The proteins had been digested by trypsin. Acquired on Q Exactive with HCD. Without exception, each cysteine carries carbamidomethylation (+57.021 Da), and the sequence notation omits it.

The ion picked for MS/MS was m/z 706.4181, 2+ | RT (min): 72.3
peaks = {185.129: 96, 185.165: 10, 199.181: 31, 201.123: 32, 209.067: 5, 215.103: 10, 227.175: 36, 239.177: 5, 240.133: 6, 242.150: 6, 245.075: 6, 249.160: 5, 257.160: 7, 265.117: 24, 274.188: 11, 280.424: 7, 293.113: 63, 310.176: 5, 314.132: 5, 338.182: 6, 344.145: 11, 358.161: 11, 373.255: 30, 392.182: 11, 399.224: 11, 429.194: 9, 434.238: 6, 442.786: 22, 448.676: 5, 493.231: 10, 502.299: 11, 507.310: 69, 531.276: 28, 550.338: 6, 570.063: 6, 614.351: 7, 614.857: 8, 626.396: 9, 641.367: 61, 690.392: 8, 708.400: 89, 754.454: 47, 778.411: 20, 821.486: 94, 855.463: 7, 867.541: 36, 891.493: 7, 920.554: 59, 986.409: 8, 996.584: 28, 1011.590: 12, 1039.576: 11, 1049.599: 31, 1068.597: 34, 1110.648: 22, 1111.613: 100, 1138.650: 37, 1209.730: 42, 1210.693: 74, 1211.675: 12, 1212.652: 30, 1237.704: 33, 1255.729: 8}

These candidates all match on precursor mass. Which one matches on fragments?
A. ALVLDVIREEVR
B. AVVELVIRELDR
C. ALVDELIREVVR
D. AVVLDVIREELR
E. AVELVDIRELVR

Choice C, ALVDELIREVVR.

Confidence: 0.99
Annotation: 274.188 = y2; 373.255 = y3; 502.299 = y4; 442.786 = y7^2+; 507.310 = y8^2+; 614.351 = y10^2+; 185.129 = b2; 399.224 = b4; 1039.576 = b9; 1138.650 = b10; 1237.704 = b11; 257.160 = y2-17; 641.367 = y5-17; 754.454 = y6-17; 867.541 = y7-17; 996.584 = y8-17; 1111.613 = y9-17; 1210.693 = y10-17; 1011.590 = a9; 1110.648 = a10; 199.181 = internal LI-28; 215.103 = internal VD; 227.175 = internal LI; 245.075 = internal DE; 344.145 = internal VDE; 358.161 = internal DEL; 614.857 = y10^2+ isotope